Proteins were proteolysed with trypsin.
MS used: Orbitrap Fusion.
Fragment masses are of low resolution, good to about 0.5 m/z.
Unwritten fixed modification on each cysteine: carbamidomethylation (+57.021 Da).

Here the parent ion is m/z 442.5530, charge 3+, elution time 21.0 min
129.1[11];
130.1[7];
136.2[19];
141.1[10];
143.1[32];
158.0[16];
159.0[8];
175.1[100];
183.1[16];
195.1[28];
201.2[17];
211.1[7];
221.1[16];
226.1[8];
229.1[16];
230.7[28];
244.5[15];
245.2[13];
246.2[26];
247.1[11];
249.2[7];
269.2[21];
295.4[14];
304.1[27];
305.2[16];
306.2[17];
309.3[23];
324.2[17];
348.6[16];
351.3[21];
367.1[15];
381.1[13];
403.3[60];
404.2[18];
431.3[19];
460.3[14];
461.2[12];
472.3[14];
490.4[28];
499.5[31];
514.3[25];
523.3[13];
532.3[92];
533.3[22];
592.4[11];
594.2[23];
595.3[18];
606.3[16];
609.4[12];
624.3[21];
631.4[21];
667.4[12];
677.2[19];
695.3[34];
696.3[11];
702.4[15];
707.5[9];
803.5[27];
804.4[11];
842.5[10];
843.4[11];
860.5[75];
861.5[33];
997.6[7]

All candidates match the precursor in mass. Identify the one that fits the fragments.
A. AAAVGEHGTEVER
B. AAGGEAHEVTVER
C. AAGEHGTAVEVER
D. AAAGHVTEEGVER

C
Matched b and y ion counts: 7 for A, 7 for B, 17 for C and 8 for D.

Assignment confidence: very strong
Peak labels: b2 (143.1), y1 (175.1), y2 (304.1), y3 (403.3), y3+i (404.2), y9^2 (499.5), y4-H2O (514.3), b6 (523.3), y4 (532.3), y4+i (533.3), y11^2 (592.4), b7-H2O (606.3), b7 (624.3), y5 (631.4), b8 (695.3), b8+i (696.3), y6 (702.4), y7 (803.5), y7+i (804.4), y8-NH3 (843.4), y8 (860.5), y8+i (861.5), y9 (997.6)